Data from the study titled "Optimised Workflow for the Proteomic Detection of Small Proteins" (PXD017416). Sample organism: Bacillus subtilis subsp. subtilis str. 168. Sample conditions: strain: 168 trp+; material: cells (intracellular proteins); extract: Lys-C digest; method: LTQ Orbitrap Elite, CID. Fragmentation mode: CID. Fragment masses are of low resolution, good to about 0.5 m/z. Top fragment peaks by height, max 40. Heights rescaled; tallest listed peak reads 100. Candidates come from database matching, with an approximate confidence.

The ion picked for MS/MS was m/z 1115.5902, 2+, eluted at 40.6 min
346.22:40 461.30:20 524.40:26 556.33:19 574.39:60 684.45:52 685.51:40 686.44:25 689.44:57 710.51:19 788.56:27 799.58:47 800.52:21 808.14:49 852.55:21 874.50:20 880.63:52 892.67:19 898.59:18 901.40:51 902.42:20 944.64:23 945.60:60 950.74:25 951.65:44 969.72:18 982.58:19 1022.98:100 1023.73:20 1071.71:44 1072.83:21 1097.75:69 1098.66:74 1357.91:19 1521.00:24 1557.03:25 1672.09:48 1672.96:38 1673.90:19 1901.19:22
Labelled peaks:
m/z 1357.91: y12
m/z 1521.00: y13 +Y
m/z 1022.98: y18²⁺
m/z 710.51: b7
m/z 944.64: b9 +YA
m/z 1557.03: b14
m/z 1672.09: b15 +D
m/z 901.40: b16²⁺ +E
m/z 950.74: b17²⁺ +V
m/z 1672.96: b15 M+1
Top hit: GEPLVTLYANRENVDEVIAK
Certainty: 0.90
Could also be: none
Mods: none
Elemental formula: C98H160N26O33
Theoretical neutral mass: 2229.1641 Da
Explained intensity: 26%
Bonds covered: 8 of 19
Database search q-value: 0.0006
Organism: Bacillus subtilis
Stretches of unproven order: G1-E2, P3-L7, N10-V14, I18-K20